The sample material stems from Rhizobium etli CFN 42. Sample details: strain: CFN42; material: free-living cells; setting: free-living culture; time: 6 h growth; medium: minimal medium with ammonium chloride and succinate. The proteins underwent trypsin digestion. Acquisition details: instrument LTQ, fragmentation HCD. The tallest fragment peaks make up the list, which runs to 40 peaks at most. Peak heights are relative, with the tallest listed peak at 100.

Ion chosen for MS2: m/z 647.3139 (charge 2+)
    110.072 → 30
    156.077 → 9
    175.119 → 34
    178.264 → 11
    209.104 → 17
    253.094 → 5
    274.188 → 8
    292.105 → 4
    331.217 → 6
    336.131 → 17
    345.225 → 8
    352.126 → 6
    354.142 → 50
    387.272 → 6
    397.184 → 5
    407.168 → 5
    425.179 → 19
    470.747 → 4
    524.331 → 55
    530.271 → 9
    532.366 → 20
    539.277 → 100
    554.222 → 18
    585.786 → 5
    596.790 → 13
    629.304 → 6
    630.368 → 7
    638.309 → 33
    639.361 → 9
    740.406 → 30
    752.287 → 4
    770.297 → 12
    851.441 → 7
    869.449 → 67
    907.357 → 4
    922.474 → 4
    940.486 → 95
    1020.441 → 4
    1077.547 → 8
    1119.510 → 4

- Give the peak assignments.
  y_1 = 175.119, y_2 = 274.188, y_3 = 387.272, y_4 = 524.331, y_5 = 639.361, y_6 = 740.406, y_7 = 869.449, y_8 = 940.486, y_8^2 = 470.747, y_9 = 1077.547, y_9^2 = 539.277, y_10^2 = 596.790, b_3 = 354.142, b_4 = 425.179, b_5 = 554.222, b_7 = 770.297, b_8 = 907.357, b_9 = 1020.441, b_10 = 1119.510, y_7-H2O = 851.441, y_8-H2O = 922.474, y_9-H2O^2 = 530.271, b_3-H2O = 336.131, b_4-H2O = 407.168, b_7-H2O = 752.287, a_4 = 397.184, parent-H2O^2 = 638.309, int(HA) = 209.104, int(DH) = 253.094, imm H = 110.072

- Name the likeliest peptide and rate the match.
  TDHAETDHLVR, 0.99

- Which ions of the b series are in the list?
  b3, b4, b5, b7, b8, b9 and b10.

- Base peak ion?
  What appears at m/z 539.277 is y_9^2, namely the last 9 residues (HAETDHLVR), charge 2+.

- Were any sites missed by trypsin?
  Count: 0.

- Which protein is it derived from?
  Triosephosphate isomerase (tpiA, Q2K869), residues 104 to 114.